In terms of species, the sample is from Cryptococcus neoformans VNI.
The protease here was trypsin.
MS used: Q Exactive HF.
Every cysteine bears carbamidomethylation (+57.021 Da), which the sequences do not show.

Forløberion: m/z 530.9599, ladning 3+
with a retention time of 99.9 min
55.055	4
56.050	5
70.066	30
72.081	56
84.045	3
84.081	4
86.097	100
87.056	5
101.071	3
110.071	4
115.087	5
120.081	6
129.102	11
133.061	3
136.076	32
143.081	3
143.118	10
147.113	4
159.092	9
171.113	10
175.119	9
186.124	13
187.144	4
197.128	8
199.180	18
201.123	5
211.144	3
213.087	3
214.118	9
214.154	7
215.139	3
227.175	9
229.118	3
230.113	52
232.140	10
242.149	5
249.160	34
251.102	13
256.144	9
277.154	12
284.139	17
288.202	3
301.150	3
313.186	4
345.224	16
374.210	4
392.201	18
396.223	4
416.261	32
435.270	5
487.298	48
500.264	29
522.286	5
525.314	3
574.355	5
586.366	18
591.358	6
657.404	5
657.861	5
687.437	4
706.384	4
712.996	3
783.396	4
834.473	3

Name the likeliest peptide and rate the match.
YLWDKDIAVAALGR (confidence 99%)

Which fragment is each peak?
175.119: y1 | 232.140: y2 | 345.224: y3 | 416.261: y4 | 487.298: y5 | 586.366: y6 | 657.404: y7 | 657.861: y12++ | 277.154: b2 | 249.160: a2 | 115.087: int(AA-CO) | 143.081: int(AA) | 143.118: int(AV-CO) | 171.113: int(AV) | 201.123: int(DI-CO) | 229.118: int(DI) | 242.149: int(AVA) | 313.186: int(AVAA) | 72.081: imm(V) | 84.081: imm(K-NH3) | 86.097: imm(L/I) | 136.076: imm(Y) | 159.092: imm(W)

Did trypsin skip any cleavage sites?
1 skipped, after K5.

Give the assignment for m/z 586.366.
m/z 586.366 corresponds to y6, i.e. the last 6 residues (VAALGR), charge 1+.

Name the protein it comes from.
mitochondrial processing peptidase (CNAG_03507, J9VYC1), residues 411 to 424.

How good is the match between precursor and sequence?
The calculated m/z equals 530.9595; accordingly, the error equals +0.8 ppm.